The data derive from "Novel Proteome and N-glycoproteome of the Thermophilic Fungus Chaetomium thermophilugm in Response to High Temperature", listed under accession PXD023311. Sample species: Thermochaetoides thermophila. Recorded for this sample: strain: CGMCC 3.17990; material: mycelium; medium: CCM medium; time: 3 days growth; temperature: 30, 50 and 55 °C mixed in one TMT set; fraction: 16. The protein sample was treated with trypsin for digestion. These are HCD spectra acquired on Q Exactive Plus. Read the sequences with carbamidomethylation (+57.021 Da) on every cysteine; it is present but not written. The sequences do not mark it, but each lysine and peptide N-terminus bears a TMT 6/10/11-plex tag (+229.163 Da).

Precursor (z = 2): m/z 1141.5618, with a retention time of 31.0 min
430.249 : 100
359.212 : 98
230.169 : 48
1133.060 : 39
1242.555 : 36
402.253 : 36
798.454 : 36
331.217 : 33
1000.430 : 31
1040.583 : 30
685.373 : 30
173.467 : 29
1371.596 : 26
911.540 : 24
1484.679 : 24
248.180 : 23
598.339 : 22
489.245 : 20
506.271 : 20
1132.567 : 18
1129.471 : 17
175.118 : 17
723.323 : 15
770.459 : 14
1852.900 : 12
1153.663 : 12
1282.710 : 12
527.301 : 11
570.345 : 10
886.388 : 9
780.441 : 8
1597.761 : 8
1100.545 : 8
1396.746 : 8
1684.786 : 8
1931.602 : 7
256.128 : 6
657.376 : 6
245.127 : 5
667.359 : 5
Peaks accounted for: y_1 at 175.118 | y_4 at 506.271 | y_6 at 723.323 | y_7 at 886.388 | y_8 at 1000.430 | y_9 at 1129.471 | y_10 at 1242.555 | y_11 at 1371.596 | y_12 at 1484.679 | y_13 at 1597.761 | y_14 at 1684.786 | y_16 at 1852.900 | b_1 at 359.212 | b_2 at 430.249 | b_3 at 527.301 | b_4 at 598.339 | b_5 at 685.373 | b_6 at 798.454 | b_7 at 911.540 | b_8 at 1040.583 | b_9 at 1153.663 | b_10 at 1282.710 | b_11 at 1396.746 | y_2-17 at 245.127 | y_4-17 at 489.245 | b_5-18 at 667.359 | b_6-18 at 780.441 | a_1 at 331.217 | a_2 at 402.253 | a_4 at 570.345 | a_5 at 657.376 | a_6 at 770.459 | p-18(2+) at 1132.567 | p-17(2+) at 1133.060 | int. PAS at 256.128 | cleaved tag at 230.169
Possible sequences: {"EAPASIIELENYGCPFSR": "probable"}
Calculated monoisotopic mass: 2281.1252 Da | Error: -7.1 ppm | Intensity explained: 93% | Bond coverage: 14 of 17 | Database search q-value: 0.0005 | Protein match: Succinate dehydrogenase [ubiquinone] flavoprotein subunit, mitochondrial (CTHT_0057970, G0SCP6) | Residues: 146-163 | Organism: Chaetomium thermophilum | Neutral mass: 2281.109 Da